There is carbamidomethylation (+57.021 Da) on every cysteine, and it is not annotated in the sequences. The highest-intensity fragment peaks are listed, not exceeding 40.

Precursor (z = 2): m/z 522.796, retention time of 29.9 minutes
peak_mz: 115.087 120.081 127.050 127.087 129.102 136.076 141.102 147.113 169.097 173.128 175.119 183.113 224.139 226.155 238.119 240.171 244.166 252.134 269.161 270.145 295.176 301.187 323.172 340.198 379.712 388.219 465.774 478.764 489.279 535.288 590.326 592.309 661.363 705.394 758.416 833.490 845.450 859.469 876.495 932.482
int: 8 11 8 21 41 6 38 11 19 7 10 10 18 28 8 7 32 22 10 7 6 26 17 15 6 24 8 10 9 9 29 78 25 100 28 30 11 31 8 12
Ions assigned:
120.081 → F immonium
129.102 → y1-H2O
147.113 → y1
226.155 → y2-H2O
244.166 → y2
301.187 → y3
323.172 → b3-NH3
340.198 → b3
388.219 → y4
465.774 → y9++
535.288 → y5
592.309 → y6
705.394 → y7
833.490 → y8
Peptide candidates:
- [Carbamyl]-APKIGFSGPK [0.99]
Cleavages seen: 9 of 9 | Species: Homo sapiens | Precursor neutral mass: 1043.577 Da | Residues whose order the peaks leave open: none

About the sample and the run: The sample under study is from Homo sapiens. The sample: clinical group: histologically normal; time: adult; material: CD4+ T cells; extract: SDS-PAGE gel protein fractionation; method: gel fractionation, LTQ Orbitrap Velos; fraction: 40. The proteins were cleaved with trypsin. MS2 fragmentation method: HCD.